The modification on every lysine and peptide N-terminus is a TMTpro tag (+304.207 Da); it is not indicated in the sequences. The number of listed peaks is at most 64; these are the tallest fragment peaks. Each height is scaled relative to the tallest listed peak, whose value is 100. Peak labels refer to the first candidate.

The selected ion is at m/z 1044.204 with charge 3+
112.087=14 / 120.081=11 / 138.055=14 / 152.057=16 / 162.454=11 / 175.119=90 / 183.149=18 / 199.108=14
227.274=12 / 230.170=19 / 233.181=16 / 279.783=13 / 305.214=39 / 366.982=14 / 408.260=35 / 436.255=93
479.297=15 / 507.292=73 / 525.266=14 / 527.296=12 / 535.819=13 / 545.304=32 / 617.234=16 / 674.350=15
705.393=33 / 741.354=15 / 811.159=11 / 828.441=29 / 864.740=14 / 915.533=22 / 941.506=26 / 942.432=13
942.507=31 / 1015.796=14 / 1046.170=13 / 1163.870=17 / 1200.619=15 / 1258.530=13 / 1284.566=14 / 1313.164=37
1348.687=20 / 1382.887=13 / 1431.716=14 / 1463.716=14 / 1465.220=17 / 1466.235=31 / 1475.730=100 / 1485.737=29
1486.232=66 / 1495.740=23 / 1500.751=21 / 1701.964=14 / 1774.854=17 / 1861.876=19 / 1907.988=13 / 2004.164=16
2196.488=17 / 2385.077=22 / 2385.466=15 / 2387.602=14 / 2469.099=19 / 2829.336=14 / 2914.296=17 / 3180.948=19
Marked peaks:
175.119: y1
545.304: y4
674.350: y5
941.506: y8
1200.619: y11
1475.730: y14
1774.854: y17
1861.876: y18
436.255: b1
507.292: b2
705.393: b4
915.533: b6
828.441: b13(2+)
527.296: y4-H2O
1348.687: b24-H2O(2+)
408.260: a1
479.297: a2
199.108: PT internal
525.266: PVAEQ internal
112.087: imm R-NH3
305.214: whole tag
942.507: y8 iso1
ID: MAPTPIPTRSPSDSSTASTPVAEQIER (fairly confident)
Calculated monoisotopic mass: 3129.5937 Da
Explained intensity: 50%
Backbone bonds with an ion: 12 of 26
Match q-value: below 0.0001
Organism: Homo sapiens
Observed mass: 3129.590 Da
Order not shown by the fragments: P3-T4, P5-I6, P7-R9, P11-D13, S14-T16, A17-T19, P20-A22, Q24-E26

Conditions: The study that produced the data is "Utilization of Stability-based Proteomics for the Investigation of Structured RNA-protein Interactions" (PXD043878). The sample material stems from Homo sapiens. Conditions of this sample: strain: LNCaP; material: nuclear lysate. Protease for the digest: trypsin. The spectra come from Orbitrap Exploris 480, and fragmentation was by HCD.